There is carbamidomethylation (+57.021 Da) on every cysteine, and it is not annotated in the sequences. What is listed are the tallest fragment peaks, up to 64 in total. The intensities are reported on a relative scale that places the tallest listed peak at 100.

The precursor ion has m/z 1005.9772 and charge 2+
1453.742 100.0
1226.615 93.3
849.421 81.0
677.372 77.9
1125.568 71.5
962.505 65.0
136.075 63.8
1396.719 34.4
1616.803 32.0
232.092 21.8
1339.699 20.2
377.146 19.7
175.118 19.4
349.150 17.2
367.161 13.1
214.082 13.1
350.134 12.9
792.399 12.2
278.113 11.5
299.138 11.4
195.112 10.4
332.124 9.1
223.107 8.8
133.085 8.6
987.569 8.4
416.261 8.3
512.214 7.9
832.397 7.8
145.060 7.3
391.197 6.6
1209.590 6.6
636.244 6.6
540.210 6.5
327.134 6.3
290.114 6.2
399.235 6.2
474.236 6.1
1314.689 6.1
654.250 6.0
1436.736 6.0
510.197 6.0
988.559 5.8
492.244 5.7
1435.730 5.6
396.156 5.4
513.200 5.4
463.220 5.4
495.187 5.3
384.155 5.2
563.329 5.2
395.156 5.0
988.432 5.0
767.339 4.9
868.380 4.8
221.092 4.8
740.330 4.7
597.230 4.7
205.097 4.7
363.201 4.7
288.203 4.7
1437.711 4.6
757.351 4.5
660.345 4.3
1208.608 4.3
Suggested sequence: SGSYYGGLTYLGDNFQIR
Estimated probability: 0.99
Modifications: none
Theoretical neutral mass: 2009.9483 Da
Precursor mass error: -4.2 ppm
Share of listed intensity explained: 83%
Backbone bonds with an ion: 16 of 17
Measured neutral mass: 2009.940 Da
Residues the ladder does not order: S1-G2
Explained peaks:
175.118  y1
288.203  y2
416.261  y3
563.329  y4
677.372  y5
792.399  y6
849.421  y7
962.505  y8
1125.568  y9
1226.615  y10
1339.699  y11
1396.719  y12
1453.742  y13
1616.803  y14
145.060  b2
232.092  b3
395.156  b4
399.235  y3-NH3
660.345  y5-NH3
832.397  y7-NH3
1208.608  y10-H2O
1209.590  y10-NH3
1435.730  y13-H2O
214.082  b3-H2O
377.146  b4-H2O
540.210  b5-H2O
597.230  b6-H2O
654.250  b7-H2O
767.339  b8-H2O
868.380  b9-H2O
367.161  a4
221.092  int. YG
278.113  int. YGG
299.138  int. YY-CO
327.134  int. YY
384.155  int. YYG
391.197  int. YGGL
136.075  immonium Y
1436.736  y13-H2O 13C

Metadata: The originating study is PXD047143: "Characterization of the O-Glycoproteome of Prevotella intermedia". The biological material was derived from Prevotella intermedia ATCC 25611 = DSM 20706. Experimental condition: strain: ATCC 25611. Digestion protease: trypsin. Source instrument: Orbitrap Fusion Lumos.